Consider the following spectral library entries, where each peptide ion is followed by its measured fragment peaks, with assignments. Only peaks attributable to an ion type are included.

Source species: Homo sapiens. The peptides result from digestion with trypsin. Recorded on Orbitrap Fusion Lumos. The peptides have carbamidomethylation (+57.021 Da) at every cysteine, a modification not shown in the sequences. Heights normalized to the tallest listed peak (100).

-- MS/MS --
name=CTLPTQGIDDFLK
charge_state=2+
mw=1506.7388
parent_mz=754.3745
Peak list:
(129.102,22) "y1-H2O"
(147.112,13) "y1"
(199.109,8) "internal PT"
(234.090,21) "a2"
(244.074,57) "b2-H2O"
(260.196,10) "y2"
(262.085,53) "b2"
(357.158,44) "b3-H2O"
(375.168,17) "b3"
(522.288,14) "y4"
(807.420,27) "y7"
(918.462,13) "y8-NH3"
(1036.520,19) "y9"
(1133.583,100) "y10"
(1246.666,13) "y11"
(1247.661,13) "y11 13C"
Posterior probability: 0.99

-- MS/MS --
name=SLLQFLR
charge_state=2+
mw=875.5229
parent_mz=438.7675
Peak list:
(112.087,3) "imm. R-NH3"
(120.080,11) "imm. F"
(173.128,100) "a2"
(175.118,24) "y1"
(199.181,5) "internal LL-CO"
(201.123,24) "b2"
(227.175,5) "internal LL"
(242.151,8) "internal LQ"
(288.202,6) "y2"
(418.245,5) "y3-NH3"
(435.271,30) "y3"
(546.306,14) "y4-NH3"
(563.329,55) "y4"
(676.413,93) "y5"
Posterior probability: 0.99

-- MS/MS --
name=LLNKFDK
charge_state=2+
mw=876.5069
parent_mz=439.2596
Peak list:
(120.080,100) "imm. F"
(129.102,20) "y1-H2O"
(130.086,7) "y1-NH3"
(147.112,11) "y1"
(199.180,47) "a2"
(227.175,9) "b2"
(262.140,6) "y2"
(326.177,3) "y5 2+"
(356.229,2) "internal LNK"
(382.719,8) "y6 2+"
(390.213,9) "internal NKF"
(391.202,4) "y3-H2O"
(409.208,22) "y3"
(430.752,6) "precursor-NH3 2+"
(503.298,4) "internal LNKF"
(505.243,8) "internal NKFD"
(537.303,10) "y4"
(633.334,4) "y5-H2O"
(634.322,10) "y5-NH3"
(651.345,50) "y5"
(747.403,4) "y6-NH3"
(764.429,32) "y6"
Posterior probability: 0.99

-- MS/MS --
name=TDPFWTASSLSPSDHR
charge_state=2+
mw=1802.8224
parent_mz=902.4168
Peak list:
(159.091,18) "imm. W"
(175.118,31) "y1"
(217.133,39) "internal PF-CO"
(245.128,33) "internal PF"
(312.177,100) "y2"
(431.205,20) "internal PFW"
(461.205,11) "b4"
(611.291,22) "y5"
(698.318,32) "y6"
(794.380,14) "y14 2+"
(898.434,19) "y8"
(985.466,46) "y9"
(1056.496,40) "y10"
(1157.555,67) "y11"
(1343.630,30) "y12"
(1344.632,31) "y12 13C"
Posterior probability: 0.99